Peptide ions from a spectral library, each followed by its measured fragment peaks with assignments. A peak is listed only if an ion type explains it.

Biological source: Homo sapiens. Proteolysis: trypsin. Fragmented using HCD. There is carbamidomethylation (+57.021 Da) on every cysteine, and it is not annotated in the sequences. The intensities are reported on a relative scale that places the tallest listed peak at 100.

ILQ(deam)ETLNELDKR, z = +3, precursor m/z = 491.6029
143.597 3 y_2-NH3 2+
175.119 17 y_1
187.144 12 internal TL-CO
199.180 100 a_2
213.087 7 internal ET-H2O
215.139 20 internal TL
227.175 32 b_2
228.134 1 internal LN
231.097 12 internal ET
241.082 8 internal Q(deam)E-H2O
243.133 16 internal LQ(deam)
244.092 3 internal NE
259.092 11 internal Q(deam)E
286.188 1 y_2-NH3
303.213 84 y_2
329.181 3 internal TLN
342.129 18 internal Q(deam)ET-H2O
356.217 3 b_3
357.178 2 internal LNE
360.140 9 internal Q(deam)ET
372.177 4 internal LQ(deam)E
379.194 2 y_6-NH3 2+
387.708 8 y_6 2+
418.240 13 y_3
435.738 1 y_7-NH3 2+
444.249 10 y_7 2+
472.202 3 internal NELD
473.221 5 internal LQ(deam)ET
485.768 4 y_8-H2O 2+
494.774 28 y_8 2+
531.324 16 y_4
550.291 15 y_9-H2O 2+
559.296 27 y_9 2+
568.294 3 b_5-H2O
586.303 2 b_5
614.811 60 y_10-H2O 2+
623.816 86 y_10 2+
642.350 4 y_5-H2O
660.366 21 y_5
671.356 3 y_11-H2O 2+
680.359 57 y_11 2+
756.405 2 y_6-H2O
757.381 18 y_6-NH3
774.408 56 y_6
870.460 5 y_7-NH3
887.493 28 y_7
971.519 4 y_8-NH3
988.541 27 y_8
1099.576 2 y_9-H2O
1117.584 13 y_9
1246.635 1 y_10
Certainty: 99%

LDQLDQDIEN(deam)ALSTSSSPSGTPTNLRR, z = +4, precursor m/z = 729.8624
159.076 7 internal GT
175.119 11 y_1
201.125 12 a_2
357.180 25 b_3
359.120 9 internal DQD
549.811 9 y_10 2+
585.300 8 b_5
593.322 9 y_11 2+
636.841 43 y_12 2+
680.357 29 y_13 2+
713.338 9 b_6
774.396 100 y_15 2+
810.365 7 b_7-H2O
822.439 11 y_16-NH3 2+
828.375 31 b_7
830.935 39 y_16 2+
866.460 24 y_17 2+
923.971 35 y_18 2+
941.452 7 b_8
988.493 33 y_19 2+
Certainty: 99%